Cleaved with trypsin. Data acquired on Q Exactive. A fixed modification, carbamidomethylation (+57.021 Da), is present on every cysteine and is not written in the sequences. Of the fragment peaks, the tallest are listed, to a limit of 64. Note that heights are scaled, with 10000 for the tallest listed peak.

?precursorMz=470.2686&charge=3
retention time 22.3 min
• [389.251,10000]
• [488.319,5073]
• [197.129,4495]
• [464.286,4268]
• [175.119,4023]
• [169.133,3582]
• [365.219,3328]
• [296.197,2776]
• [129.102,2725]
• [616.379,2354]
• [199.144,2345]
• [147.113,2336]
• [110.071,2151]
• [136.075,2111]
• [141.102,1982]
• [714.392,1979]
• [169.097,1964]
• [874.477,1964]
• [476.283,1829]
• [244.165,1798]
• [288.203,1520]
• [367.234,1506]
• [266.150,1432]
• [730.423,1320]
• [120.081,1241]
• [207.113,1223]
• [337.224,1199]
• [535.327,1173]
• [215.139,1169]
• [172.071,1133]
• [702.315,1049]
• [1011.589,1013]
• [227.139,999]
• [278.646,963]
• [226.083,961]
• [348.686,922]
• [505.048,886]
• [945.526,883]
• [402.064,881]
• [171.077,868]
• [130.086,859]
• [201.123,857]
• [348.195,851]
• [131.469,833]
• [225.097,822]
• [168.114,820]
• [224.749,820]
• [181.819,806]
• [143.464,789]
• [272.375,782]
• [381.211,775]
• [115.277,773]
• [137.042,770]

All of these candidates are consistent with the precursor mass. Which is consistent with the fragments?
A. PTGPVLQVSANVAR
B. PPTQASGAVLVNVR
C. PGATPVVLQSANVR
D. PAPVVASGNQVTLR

D - PAPVVASGNQVTLR. How many b and y ions does each candidate match? 1 for A, 1 for B, 1 for C and 12 for D.

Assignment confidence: near certain, 99%
Peak assignments:
a2 141.102
b2 169.097
internal PV-CO 169.133
internal GN 172.071
y1 175.119
internal PV 197.129
internal VV 199.144
internal VT 201.123
internal TL 215.139
b3 266.150
y2 288.203
internal PVV 296.197
a4 337.224
b4 365.219
internal APVV 367.234
y3 389.251
b5 464.286
y4 488.319
b6 535.327
y5 616.379
y6 730.423
y8 874.477